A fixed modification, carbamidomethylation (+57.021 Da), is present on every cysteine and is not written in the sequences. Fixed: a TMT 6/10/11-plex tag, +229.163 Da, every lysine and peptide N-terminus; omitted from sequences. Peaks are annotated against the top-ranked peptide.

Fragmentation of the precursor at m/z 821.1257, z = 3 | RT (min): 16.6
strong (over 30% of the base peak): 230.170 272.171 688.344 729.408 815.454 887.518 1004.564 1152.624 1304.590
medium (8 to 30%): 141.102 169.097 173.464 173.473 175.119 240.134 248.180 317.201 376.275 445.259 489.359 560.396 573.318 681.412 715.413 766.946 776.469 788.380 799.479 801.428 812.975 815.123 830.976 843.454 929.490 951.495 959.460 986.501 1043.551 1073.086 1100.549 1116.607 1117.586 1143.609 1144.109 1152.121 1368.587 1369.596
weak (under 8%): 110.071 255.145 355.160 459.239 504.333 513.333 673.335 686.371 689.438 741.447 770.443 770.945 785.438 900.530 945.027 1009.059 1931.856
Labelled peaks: 376.28 y1, 489.36 y2, 560.40 y3, 689.44 y4, 776.47 y5, 1004.56 y7, 681.41 y8++, 766.95 y10++, 830.98 y11++, 887.52 y12++, 945.03 y13++, 1009.06 y14++, 1073.09 y15++, 317.20 b1, 445.26 b2, 573.32 b3, 688.34 b4, 801.43 b5, 929.49 b6, 986.50 b7, 1100.55 b8, 729.41 b9++, 843.45 b11++, 951.50 b13++, 1043.55 b15++, 815.12 prec-H2O+++, 815.45 prec-NH3+++, 230.17 intact tag
Best candidate: SQQDIQGNKPMSEALK
Est. probability: 0.99
Not ruled out: n/a
Modified residues: only the fixed ones
Calculated monoisotopic mass: 2460.3615 Da
Mass error: -2.5 ppm
Explained intensity: 50%
Cleavages seen: 14 of 15
Protein: dynamin GTPase (CTHT_0059440, G0SER5)
Residues: 243-258
Measured neutral mass: 2460.355 Da

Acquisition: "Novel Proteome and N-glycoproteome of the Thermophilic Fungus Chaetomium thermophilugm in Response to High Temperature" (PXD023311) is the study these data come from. The sample is from Thermochaetoides thermophila. Recorded for this sample: strain: CGMCC 3.17990; material: mycelium; medium: CCM medium; time: 3 days growth; temperature: 30, 50 and 55 °C mixed in one TMT set; fraction: 3. enzyme=trypsin. Which instrument and fragmentation? Q Exactive Plus and HCD.